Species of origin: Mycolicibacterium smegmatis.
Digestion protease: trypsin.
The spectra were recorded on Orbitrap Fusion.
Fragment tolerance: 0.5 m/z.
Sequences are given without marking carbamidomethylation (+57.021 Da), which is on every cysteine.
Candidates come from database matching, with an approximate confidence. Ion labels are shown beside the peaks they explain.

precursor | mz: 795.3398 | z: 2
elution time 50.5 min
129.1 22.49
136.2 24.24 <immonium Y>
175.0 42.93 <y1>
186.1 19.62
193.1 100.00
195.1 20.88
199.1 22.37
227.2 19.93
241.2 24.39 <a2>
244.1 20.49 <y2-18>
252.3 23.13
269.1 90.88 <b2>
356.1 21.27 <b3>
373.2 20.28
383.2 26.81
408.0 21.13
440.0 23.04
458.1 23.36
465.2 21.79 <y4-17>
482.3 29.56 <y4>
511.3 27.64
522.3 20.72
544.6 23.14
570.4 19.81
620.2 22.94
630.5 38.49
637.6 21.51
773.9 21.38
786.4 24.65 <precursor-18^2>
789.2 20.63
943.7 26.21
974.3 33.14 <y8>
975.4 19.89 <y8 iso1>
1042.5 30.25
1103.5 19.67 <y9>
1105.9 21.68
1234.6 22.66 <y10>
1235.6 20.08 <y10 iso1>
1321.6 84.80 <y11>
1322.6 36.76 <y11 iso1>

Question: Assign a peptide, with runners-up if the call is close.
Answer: HMSMESLYEYGSR
Estimated confidence: very high, 99%
Other candidates: nothing close

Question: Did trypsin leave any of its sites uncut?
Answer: No missed sites.